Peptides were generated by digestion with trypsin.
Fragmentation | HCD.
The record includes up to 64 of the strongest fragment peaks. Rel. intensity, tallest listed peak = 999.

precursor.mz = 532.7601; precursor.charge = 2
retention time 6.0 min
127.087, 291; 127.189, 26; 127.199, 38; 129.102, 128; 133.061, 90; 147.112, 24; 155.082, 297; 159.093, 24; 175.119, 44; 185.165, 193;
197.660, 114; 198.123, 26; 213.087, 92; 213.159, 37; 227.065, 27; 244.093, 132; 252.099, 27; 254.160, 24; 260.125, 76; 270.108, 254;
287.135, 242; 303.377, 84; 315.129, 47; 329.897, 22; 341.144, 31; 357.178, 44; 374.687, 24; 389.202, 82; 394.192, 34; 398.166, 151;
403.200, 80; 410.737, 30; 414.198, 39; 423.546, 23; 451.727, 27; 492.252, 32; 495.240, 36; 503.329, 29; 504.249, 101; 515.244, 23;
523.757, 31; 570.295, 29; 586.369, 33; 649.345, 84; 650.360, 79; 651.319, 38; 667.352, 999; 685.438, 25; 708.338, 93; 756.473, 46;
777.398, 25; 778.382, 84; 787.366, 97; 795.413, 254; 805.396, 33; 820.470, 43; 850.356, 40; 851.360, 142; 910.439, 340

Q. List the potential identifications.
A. GPDQPRGPPSG
How sure: 99%

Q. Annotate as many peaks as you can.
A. 127.087 (a2) | 155.082 (b2) | 213.087 (int(PD)) | 244.093 (int(DQ)) | 252.099 (b3-H2O) | 254.160 (int(PR)) | 260.125 (y3) | 270.108 (b3) | 341.144 (int(PDQ)) | 357.178 (y4) | 389.202 (y8-H2O²⁺) | 394.192 (b8-H2O²⁺) | 398.166 (b4) | 403.200 (b8²⁺) | 414.198 (y5) | 451.727 (b9²⁺) | 495.240 (b10²⁺) | 504.249 (y10²⁺) | 523.757 (parent-H2O²⁺) | 570.295 (y6) | 649.345 (y7-H2O) | 651.319 (b6) | 667.352 (y7) | 708.338 (b7) | 777.398 (y8-H2O) | 778.382 (y8-NH3) | 795.413 (y8) | 805.396 (b8) | 910.439 (y9)

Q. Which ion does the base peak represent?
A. m/z 667.352 is y7: the last 7 residues (PRGPPSG), charge 1+.

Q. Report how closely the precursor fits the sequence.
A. The calculated m/z equals 532.7596; accordingly, the error equals +0.9 ppm.

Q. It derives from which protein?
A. 40S ribosomal protein S10 (RpS10, A0A2B4SAA1), residues 292 to 302.

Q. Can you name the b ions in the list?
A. b2, b3, b4, b6, b7, b8, b9 and b10.